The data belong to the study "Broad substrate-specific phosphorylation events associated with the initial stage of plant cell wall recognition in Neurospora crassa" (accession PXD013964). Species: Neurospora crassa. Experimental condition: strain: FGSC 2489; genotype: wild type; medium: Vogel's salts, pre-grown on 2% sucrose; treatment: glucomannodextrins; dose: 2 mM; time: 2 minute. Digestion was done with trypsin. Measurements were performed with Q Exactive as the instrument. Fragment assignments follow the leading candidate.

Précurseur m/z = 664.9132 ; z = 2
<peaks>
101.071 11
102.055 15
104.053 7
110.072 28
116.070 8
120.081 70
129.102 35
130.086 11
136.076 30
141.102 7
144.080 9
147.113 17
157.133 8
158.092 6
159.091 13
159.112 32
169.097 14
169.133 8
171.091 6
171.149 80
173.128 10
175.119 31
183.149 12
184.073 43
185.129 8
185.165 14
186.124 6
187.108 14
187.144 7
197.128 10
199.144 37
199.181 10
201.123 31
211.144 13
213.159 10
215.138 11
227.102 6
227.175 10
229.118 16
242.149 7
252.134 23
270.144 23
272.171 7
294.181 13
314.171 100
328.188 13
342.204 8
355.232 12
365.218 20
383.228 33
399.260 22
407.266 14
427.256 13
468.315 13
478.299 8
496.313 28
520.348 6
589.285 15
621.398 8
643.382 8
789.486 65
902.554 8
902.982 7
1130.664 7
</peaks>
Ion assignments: y1 +K at 147.113, y2 +F at 294.181, y3 +L at 407.266, y4 +L at 520.348, y5 +T at 621.398, y7 +PA at 789.486, b2 +VV at 199.144, b3 +D at 314.171, b4 +I at 427.256, y1-H2O at 129.102, y1-NH3 at 130.086, a2 at 171.149, a4 at 399.260, int(PAT-H2O) at 252.134, int(PAT) at 270.144, int(VDI) at 328.188, int(DII) at 342.204, int(IPAT) at 383.228, int(PATLL) at 496.313, int(PATLLF) at 643.382, imm. F at 120.081
Assignment: VVDIIPATLLFK (near certain, 99%)
PTMs: none
Molecular formula: C65H109N13O16
Monoisotopic mass: 1327.8115 Da
Mass error: +0.2 ppm
Explained intensity: 52%
Bonds covered: 9 of 11
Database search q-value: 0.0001
Neutral mass: 1327.812 Da
Order taken from the database: P6-A7